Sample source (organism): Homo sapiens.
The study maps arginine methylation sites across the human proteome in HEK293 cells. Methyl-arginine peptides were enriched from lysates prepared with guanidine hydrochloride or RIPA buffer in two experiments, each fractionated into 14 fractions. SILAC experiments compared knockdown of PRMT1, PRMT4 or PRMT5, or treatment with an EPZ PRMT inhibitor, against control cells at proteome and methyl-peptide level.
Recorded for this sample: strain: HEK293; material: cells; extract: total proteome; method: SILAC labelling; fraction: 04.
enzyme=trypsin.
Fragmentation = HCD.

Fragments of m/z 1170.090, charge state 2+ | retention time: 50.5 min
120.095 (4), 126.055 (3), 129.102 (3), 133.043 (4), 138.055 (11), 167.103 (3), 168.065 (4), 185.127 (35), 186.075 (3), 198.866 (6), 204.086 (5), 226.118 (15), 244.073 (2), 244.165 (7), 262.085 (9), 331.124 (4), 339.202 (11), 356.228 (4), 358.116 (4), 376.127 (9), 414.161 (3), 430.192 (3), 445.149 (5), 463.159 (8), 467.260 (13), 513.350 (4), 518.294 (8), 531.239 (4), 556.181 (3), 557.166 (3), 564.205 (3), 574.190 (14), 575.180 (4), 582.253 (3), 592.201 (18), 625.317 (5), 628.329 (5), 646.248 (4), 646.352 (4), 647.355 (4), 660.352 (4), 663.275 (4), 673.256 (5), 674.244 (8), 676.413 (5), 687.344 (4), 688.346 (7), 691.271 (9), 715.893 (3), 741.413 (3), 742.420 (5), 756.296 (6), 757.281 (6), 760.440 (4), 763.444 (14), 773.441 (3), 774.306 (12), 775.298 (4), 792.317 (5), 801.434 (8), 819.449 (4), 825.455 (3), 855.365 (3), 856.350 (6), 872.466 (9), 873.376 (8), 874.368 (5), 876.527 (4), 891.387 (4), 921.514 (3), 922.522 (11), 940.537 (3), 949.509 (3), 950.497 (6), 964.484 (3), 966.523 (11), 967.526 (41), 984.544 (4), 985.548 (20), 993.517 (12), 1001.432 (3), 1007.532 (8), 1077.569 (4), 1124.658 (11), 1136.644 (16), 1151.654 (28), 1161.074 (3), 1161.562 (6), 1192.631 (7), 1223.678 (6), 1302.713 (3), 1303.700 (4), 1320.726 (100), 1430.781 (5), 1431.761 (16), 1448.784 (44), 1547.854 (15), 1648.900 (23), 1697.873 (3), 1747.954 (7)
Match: C(+57.02)TNSEVTVQPSPYLSYRLPK
Estimated probability: 0.99
Mods: carbamidomethylation on C1
Calculated mass: 2338.1627 Da
Explained intensity: 52%
Protein match: Translation initiation factor eIF2 assembly protein (CDC123, O75794)
Location: 289-308
Peak annotations: [(244.165, "y2+"), (513.350, "y4+"), (676.413, "y5+"), (763.444, "y6+"), (876.527, "y7+"), (1136.644, "y9+"), (1223.678, "y10+"), (1320.726, "y11+"), (1448.784, "y12+"), (1547.854, "y13+"), (1648.900, "y14+"), (1747.954, "y15+"), (262.085, "b2+"), (376.127, "b3+"), (463.159, "b4+"), (592.201, "b5+"), (691.271, "b6+"), (792.317, "b7+"), (891.387, "b8+"), (129.102, "y1-H2O+"), (1302.713, "y11-H2O+"), (1303.700, "y11-NH3+"), (1430.781, "y12-H2O+"), (1431.761, "y12-NH3+"), (715.893, "y12-H2O++"), (244.073, "b2-H2O+"), (358.116, "b3-H2O+"), (445.149, "b4-H2O+"), (574.190, "b5-H2O+"), (575.180, "b5-NH3+"), (673.256, "b6-H2O+"), (674.244, "b6-NH3+"), (774.306, "b7-H2O+"), (873.376, "b8-H2O+"), (1001.432, "b9-H2O+"), (133.043, "a1+"), (564.205, "a5+"), (663.275, "a6+"), (1161.074, "p-H2O++"), (1161.562, "p-NH3++"), (226.118, "internal-QP"), (331.124, "internal-NSE"), (430.192, "internal-NSEV")]